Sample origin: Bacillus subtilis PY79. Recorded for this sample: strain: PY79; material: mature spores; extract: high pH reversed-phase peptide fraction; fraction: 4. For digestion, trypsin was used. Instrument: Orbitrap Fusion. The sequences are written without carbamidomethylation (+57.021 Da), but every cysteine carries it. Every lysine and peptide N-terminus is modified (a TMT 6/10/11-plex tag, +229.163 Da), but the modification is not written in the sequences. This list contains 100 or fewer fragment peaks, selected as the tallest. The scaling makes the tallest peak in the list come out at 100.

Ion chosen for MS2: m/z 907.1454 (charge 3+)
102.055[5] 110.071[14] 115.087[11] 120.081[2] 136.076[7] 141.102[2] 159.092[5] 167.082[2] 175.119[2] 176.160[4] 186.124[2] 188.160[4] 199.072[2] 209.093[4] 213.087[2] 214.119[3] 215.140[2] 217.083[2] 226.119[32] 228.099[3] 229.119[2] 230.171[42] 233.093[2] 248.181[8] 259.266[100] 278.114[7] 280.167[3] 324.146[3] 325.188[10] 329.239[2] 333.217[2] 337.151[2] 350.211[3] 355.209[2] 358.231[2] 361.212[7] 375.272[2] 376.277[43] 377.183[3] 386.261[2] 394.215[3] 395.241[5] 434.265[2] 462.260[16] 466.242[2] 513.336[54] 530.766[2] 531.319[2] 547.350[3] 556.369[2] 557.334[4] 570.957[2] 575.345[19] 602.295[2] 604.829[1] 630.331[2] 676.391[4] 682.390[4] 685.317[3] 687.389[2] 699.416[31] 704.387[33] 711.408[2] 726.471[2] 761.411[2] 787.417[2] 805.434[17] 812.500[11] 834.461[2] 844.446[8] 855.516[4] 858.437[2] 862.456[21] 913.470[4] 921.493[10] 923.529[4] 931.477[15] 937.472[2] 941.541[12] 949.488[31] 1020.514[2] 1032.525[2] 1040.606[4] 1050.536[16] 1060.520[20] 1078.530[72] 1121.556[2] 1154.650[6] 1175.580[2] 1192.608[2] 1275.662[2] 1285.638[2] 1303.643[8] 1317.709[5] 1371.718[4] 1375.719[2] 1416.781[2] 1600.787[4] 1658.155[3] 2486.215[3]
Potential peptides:
* MTIETGSEPQVYNVEIWHK (prob. 0.99)
Elemental formula: C117[13C]8H193N27[15N]2O36S
Theoretical neutral mass: 2718.4093 Da
Explained intensity: 74%
Cleavages seen: 18 of 18
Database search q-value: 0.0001
From protein: Sporulation protein YdcC (ydcC, P96619)
Protein positions: 52-70
Observed mass: 2718.414 Da
Order not shown by the fragments: none
Fragment matches:
* 376.277 = y1
* 513.336 = y2
* 699.416 = y3
* 350.211 = y3++
* 812.500 = y4
* 941.541 = y5
* 1040.606 = y6
* 1154.650 = y7
* 1317.709 = y8
* 1416.781 = y9
* 361.212 = b1
* 462.260 = b2
* 575.345 = b3
* 704.387 = b4
* 805.434 = b5
* 862.456 = b6
* 949.488 = b7
* 1078.530 = b8
* 1175.580 = b9
* 1303.643 = b10
* 682.390 = y3-NH3
* 923.529 = y5-H2O
* 557.334 = b3-H2O
* 787.417 = b5-H2O
* 844.446 = b6-H2O
* 931.477 = b7-H2O
* 1060.520 = b8-H2O
* 1285.638 = b10-H2O
* 333.217 = a1
* 434.265 = a2
* 547.350 = a3
* 676.391 = a4
* 834.461 = a6
* 921.493 = a7
* 1050.536 = a8
* 186.124 = internal-NV-CO
* 199.072 = internal-SE-H2O
* 214.119 = internal-NV
* 215.140 = internal-TI
* 217.083 = internal-SE
* 226.119 = internal-PQ
* 229.119 = internal-VE
* 278.114 = internal-YN
* 324.146 = internal-WH
* 325.188 = internal-PQV
* 377.183 = internal-VYN
* 602.295 = internal-PQVYN
* 102.055 = E immonium
* 110.071 = H immonium
* 136.076 = Y immonium
* 159.092 = W immonium
* 230.171 = intact tag